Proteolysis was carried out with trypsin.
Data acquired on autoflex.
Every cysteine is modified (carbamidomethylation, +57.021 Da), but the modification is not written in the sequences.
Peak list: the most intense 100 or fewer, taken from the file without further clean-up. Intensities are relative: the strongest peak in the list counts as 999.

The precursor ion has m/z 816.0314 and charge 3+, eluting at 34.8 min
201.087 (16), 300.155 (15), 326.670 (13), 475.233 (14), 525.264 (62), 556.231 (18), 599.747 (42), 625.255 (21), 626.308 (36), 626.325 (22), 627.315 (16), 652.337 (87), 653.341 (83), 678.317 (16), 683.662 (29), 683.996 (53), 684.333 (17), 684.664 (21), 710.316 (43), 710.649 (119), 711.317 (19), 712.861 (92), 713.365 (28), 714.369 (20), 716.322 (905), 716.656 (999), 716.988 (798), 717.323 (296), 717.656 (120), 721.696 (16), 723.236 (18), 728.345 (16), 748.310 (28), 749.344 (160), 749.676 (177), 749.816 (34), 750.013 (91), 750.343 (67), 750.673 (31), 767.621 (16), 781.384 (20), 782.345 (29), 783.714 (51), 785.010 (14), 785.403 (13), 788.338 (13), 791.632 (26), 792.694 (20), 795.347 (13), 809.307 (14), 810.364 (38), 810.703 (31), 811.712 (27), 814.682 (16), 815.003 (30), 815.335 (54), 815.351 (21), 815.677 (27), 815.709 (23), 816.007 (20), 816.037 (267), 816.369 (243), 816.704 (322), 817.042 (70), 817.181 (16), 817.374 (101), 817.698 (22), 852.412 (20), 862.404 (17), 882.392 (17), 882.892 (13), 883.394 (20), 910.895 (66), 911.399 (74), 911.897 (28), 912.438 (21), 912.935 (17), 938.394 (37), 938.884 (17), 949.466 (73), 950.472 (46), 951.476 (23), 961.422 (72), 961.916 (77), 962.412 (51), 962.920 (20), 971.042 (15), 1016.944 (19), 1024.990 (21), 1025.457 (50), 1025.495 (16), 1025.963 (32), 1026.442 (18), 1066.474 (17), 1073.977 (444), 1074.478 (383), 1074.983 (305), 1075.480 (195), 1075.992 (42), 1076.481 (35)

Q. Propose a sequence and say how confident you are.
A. AEVPGATGGDS(ph)PHLQPAEPPGEPR
Probability correct: 99%

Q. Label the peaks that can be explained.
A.
| m/z | ion |
|---|---|
| 201.087 | b2 |
| 300.155 | b3 |
| 326.670 | y6^2+ |
| 475.233 | y9^2+ |
| 525.264 | b6 |
| 626.308 | b7 |
| 627.315 | b7 iso1 |
| 652.337 | y6 |
| 712.861 | y13^2+ |
| 713.365 | y13^2+ iso1 |
| 716.322 | y21^3+ |
| 716.656 | y21^3+ iso1 |
| 716.988 | y21^3+ iso2 |
| 717.323 | y21^3+ iso3 |
| 749.344 | y22^3+ |
| 749.676 | y22^3+ iso1 |
| 750.013 | y22^3+ iso2 |
| 750.343 | y22^3+ iso3 |
| 781.384 | y7 |
| 810.364 | parent-NH3^3+ |
| 810.703 | parent-NH3^3+ iso1 |
| 816.037 | parent^3+ |
| 816.369 | parent^3+ iso1 |
| 816.704 | parent^3+ iso2 |
| 817.042 | parent^3+ iso3 |
| 852.412 | y8 |
| 882.392 | y16^2+ |
| 882.892 | y16^2+ iso1 |
| 883.394 | y16^2+ iso2 |
| 910.895 | y17^2+ |
| 911.399 | y17^2+ iso1 |
| 911.897 | y17^2+ iso2 |
| 912.438 | y18-H3PO4^2+ |
| 912.935 | y18-H3PO4^2+ iso1 |
| 949.466 | y9 |
| 950.472 | y9 iso1 |
| 951.476 | y9 iso2 |
| 961.422 | y18^2+ |
| 961.916 | y18^2+ iso1 |
| 962.412 | y18^2+ iso2 |
| 962.920 | y18^2+ iso3 |
| 1016.944 | y20-NH3^2+ |
| 1024.990 | y21-H3PO4^2+ |
| 1025.457 | y20^2+ |
| 1025.495 | y21-H3PO4^2+ iso1 |
| 1025.963 | y20^2+ iso1 |
| 1073.977 | y21^2+ |
| 1074.478 | y21^2+ iso1 |
| 1074.983 | y21^2+ iso2 |
| 1075.480 | y21^2+ iso3 |